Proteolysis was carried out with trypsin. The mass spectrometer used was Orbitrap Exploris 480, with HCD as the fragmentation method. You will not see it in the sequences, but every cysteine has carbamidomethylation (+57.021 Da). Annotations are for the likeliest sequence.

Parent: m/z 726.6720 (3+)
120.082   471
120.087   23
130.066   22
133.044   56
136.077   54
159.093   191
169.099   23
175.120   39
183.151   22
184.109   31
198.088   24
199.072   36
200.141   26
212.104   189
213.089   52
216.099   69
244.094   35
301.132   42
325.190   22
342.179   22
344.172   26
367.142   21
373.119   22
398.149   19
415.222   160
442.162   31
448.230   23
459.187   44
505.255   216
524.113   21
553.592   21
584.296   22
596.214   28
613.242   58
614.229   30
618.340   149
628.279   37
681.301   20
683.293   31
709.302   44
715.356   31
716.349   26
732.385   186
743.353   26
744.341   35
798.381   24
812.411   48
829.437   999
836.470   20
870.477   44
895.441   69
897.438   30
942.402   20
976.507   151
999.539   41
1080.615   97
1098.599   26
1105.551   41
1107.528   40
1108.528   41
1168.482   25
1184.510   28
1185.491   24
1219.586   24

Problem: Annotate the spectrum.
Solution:
175.120 → y1
448.230 → y3
505.255 → y4
618.340 → y5
732.385 → y6
829.437 → y7
415.222 → y7^2+
976.507 → y8
1105.551 → y9
1219.586 → y10
744.341 → b6
344.172 → y2-NH3
715.356 → y6-NH3
812.411 → y7-NH3
199.072 → b2-H2O
613.242 → b5-H2O
614.229 → b5-NH3
942.402 → b8-NH3
1184.510 → b10-H2O
1185.491 → b10-NH3
184.109 → internal PN-CO
198.088 → internal NT-H2O
212.104 → internal PN
216.099 → internal NT
244.094 → internal NE
301.132 → internal WN
325.190 → internal PNI
342.179 → internal NNI
459.187 → internal NTNE
120.082 → imm F
159.093 → imm W

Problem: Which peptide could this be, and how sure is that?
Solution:
1. ESWNNINTNEFPNIGSWR (prob. 99%)

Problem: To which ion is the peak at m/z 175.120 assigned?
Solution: The peak at m/z 175.120 is assigned to y1, which represents the last residue (R), charge 1+.

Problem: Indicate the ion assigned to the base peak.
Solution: m/z 829.437 corresponds to y7, i.e. the last 7 residues (PNIGSWR), charge 1+.

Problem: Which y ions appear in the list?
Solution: y1, y3, y4, y5, y6, y7, y8, y9 and y10.